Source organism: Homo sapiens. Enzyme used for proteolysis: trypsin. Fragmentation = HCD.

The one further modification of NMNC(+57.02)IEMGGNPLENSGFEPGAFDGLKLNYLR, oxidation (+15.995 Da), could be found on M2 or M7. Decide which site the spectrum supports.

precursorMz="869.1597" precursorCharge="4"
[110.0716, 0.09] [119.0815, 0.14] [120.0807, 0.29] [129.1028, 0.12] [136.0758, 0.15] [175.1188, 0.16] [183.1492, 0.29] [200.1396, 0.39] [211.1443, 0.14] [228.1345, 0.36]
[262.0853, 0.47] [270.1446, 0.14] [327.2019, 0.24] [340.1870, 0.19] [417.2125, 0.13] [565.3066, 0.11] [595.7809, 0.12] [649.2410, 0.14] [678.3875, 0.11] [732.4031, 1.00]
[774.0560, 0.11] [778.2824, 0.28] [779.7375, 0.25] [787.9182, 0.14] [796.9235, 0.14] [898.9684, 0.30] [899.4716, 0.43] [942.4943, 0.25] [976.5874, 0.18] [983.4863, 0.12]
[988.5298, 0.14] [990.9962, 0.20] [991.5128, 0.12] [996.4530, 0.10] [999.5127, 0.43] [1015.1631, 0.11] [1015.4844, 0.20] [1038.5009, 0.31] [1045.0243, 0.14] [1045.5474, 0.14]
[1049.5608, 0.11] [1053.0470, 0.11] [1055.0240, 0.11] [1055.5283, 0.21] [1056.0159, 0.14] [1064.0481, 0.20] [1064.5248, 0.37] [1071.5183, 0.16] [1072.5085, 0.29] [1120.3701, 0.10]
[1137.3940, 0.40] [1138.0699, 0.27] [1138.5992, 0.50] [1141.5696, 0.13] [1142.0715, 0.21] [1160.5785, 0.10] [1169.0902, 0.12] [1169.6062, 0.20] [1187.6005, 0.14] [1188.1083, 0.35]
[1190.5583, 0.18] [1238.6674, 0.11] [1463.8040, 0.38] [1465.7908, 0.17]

The residue carrying it is M2: NM(+15.99)NC(+57.02)IEMGGNPLENSGFEPGAFDGLKLNYLR. M2 fits b2 at 262.0853, b6 at 778.2824 and y29(3+) at 1071.5183; the alternative, M7, fails to.

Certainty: 0.99
Fragment ions:
y13(2+): 732.4031
b2: 262.0853
y18(2+): 999.5127
y16(2+) M+1: 899.4716
b10: 1137.3940
int(LN-CO): 200.1396
y13: 1463.8040
int(LN): 228.1345
y16(2+): 898.9684
F immonium: 120.0807
int(PL-CO): 183.1492
b6: 778.2824
y17(2+): 942.4943
y21(3+): 779.7375
y19-NH3(2+): 1055.5283
y18-NH3(2+): 990.9962
y19(2+): 1064.0481
int(PLE): 340.1870
y8: 976.5874
y29(3+): 1071.5183
y1: 175.1188
Y immonium: 136.0758
b5: 649.2410
int(PL): 211.1443
y14(2+): 796.9235
y14-H2O(2+): 787.9182
y21(2+): 1169.0902
y4: 565.3066
y5: 678.3875
y10: 1238.6674
y19-H2O(2+): 1055.0240
y21-NH3(2+): 1160.5785
b10-NH3: 1120.3701